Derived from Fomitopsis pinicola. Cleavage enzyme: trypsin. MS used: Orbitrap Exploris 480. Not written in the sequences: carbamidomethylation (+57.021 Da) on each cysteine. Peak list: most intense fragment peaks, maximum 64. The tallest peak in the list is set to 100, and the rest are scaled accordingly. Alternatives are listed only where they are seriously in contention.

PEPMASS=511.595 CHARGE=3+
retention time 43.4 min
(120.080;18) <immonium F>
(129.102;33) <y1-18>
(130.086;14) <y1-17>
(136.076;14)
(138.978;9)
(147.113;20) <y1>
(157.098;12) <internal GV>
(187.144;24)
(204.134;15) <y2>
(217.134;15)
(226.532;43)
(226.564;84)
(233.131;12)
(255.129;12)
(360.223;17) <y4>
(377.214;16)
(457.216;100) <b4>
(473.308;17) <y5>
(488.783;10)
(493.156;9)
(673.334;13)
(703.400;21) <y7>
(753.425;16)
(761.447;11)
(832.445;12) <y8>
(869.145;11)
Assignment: DRGQPFETEIGVGK
How sure: secure, 99%
Elemental formula: C66H105N19O23
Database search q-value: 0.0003
Protein: peptidylprolyl isomerase (FOMPIDRAFT_1139187, S8EQ61)
Location: 42-55